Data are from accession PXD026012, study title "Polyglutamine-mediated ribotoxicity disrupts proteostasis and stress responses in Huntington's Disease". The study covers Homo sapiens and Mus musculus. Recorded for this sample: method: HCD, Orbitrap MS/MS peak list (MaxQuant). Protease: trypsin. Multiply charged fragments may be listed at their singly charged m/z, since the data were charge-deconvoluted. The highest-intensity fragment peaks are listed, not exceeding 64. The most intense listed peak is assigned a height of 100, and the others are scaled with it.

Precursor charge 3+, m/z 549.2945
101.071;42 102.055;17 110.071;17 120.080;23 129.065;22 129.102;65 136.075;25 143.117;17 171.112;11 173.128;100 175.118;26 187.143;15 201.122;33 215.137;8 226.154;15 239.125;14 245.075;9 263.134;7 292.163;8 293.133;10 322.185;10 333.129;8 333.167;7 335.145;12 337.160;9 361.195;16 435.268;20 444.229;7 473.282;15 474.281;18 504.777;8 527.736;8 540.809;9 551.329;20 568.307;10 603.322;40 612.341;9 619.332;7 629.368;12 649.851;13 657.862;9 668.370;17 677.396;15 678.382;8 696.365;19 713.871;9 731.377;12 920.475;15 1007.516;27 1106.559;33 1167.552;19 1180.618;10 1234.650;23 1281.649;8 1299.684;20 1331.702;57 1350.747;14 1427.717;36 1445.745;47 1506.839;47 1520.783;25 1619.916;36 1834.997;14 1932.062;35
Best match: SLNPKWNEEILFR (secure, 99%)
Molecular formula: C76H116N20O21 | Theoretical neutral mass: 1644.8624 Da | Precursor error: -0.4 ppm | Explained intensity: 32% | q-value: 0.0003 | Measured neutral mass: 1644.862 Da | Order taken from the database: S1-L2, N7-E8, E9-I10
Labelled peaks:
- 102.06: immonium E
- 120.08: immonium F
- 173.13: a2
- 175.12: y1
- 201.12: b2
- 322.19: y2
- 435.27: y3
- 677.40: y5
- 920.48: y7
- 1106.56: y8
- 1234.65: y9
- 1331.70: y10
- 1445.75: y11